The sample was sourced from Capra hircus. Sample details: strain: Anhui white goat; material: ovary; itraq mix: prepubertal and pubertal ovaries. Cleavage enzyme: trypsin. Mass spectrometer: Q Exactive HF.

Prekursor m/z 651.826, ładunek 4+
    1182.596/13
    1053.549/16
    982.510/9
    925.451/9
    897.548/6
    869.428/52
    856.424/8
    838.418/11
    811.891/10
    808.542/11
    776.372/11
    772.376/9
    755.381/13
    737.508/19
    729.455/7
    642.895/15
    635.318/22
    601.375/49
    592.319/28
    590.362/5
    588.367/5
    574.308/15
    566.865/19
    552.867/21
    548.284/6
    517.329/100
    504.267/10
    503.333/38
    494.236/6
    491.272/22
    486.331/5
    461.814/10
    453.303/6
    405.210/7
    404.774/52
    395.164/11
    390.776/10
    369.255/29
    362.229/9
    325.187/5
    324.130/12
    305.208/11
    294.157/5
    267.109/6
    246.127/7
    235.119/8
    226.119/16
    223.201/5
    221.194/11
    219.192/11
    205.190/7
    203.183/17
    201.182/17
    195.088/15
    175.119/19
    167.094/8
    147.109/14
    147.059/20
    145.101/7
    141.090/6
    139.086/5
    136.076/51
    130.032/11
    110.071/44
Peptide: [iTRAQ8plex]-GETYTC[Propionamide]VVGHEALPHMVTER
Confidence in the match: 70%
Other contenders: none in contention
Fragment annotation:
    1182.596/13 y10
    1053.549/16 y9
    982.510/9 y8
    925.451/9 y16++
    897.548/6 n/a
    869.428/52 y7
    856.424/8 b5
    838.418/11 b5-H2O
    811.891/10 b12++
    808.542/11 n/a
    776.372/11 b11++
    772.376/9 y6
    755.381/13 b4
    737.508/19 n/a
    729.455/7 n/a
    642.895/15 n/a
    635.318/22 y5
    601.375/49 n/a
    592.319/28 b3
    590.362/5 n/a
    588.367/5 n/a
    574.308/15 b3-H2O
    566.865/19 n/a
    552.867/21 n/a
    548.284/6 n/a
    517.329/100 n/a
    504.267/10 n/a
    503.333/38 n/a
    494.236/6 n/a
    491.272/22 b2
    486.331/5 n/a
    461.814/10 n/a
    453.303/6 n/a
    405.210/7 y3
    404.774/52 n/a
    395.164/11 int(GHEA)
    390.776/10 n/a
    369.255/29 n/a
    362.229/9 b1
    325.187/5 n/a
    324.130/12 int(GHE)
    305.208/11 n/a
    294.157/5 int(VGH)
    267.109/6 n/a
    246.127/7 n/a
    235.119/8 n/a
    226.119/16 n/a
    223.201/5 n/a
    221.194/11 n/a
    219.192/11 n/a
    205.190/7 n/a
    203.183/17 n/a
    201.182/17 n/a
    195.088/15 n/a
    175.119/19 y1
    167.094/8 n/a
    147.109/14 n/a
    147.059/20 n/a
    145.101/7 n/a
    141.090/6 n/a
    139.086/5 n/a
    136.076/51 imm(Y)
    130.032/11 n/a
    110.071/44 imm(H)